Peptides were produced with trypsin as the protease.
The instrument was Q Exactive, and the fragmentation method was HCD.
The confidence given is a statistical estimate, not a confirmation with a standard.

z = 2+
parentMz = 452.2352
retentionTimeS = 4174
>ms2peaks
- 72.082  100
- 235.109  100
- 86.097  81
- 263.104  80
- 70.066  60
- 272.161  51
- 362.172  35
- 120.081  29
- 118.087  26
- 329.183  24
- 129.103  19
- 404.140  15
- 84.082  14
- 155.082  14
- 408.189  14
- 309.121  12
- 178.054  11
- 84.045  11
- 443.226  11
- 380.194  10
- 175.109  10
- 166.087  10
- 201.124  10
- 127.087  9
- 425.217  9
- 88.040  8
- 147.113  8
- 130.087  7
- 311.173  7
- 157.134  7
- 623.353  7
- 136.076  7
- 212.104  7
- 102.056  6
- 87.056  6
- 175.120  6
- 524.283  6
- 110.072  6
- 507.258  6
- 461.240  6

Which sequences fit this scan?
DFVVNGPGV - 0.99

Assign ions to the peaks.
118.087 y1, 175.109 y2, 272.161 y3, 329.183 y4, 443.226 y5, 263.104 b2, 362.172 b3, 461.240 b4, 311.173 y4-H2O, 88.040 a1, 235.109 a2, 127.087 int(GP-CO), 155.082 int(GP), 212.104 int(GPG), 70.066 imm. P, 72.082 imm. V, 87.056 imm. N, 120.081 imm. F

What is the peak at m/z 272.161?
Identity of m/z 272.161: y3 - the last 3 residues (PGV), charge 1+.

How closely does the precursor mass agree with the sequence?
The calculated m/z is 452.2322, so the error is +6.7 ppm.